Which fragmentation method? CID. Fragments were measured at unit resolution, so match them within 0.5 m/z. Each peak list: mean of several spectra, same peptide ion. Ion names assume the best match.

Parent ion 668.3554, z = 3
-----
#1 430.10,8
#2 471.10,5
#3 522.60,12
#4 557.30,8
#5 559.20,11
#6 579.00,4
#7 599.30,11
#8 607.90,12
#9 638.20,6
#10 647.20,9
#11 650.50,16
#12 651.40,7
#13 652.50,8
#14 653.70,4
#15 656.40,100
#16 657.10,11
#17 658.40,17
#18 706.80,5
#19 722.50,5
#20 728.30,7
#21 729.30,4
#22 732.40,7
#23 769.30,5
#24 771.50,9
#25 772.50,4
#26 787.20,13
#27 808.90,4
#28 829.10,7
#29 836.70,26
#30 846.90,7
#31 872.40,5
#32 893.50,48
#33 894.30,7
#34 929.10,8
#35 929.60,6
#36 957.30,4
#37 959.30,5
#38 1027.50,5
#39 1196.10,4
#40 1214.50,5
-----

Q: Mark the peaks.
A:
y4: 430.10
y5 +E: 559.20
y6 +V: 658.40
y7 +L: 771.50
y8 +T: 872.40
y9 +S: 959.30
y12^2 +TQS: 638.20
b4: 471.10
b5 +W: 657.10
b6 +A: 728.30
b7 +T: 829.10
b8 +Q: 957.30
b9^2 +S: 522.60
b14^2: 787.20
b15^2 +V: 836.70
b16^2 +L: 893.50
b17^2 +A: 929.10
b10-H2O^2: 557.30
b11-H2O: 1214.50
b11-H2O^2: 607.90
y7 isotope: 772.50

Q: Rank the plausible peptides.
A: PMEIWATQSSTLVEVLAK (99%)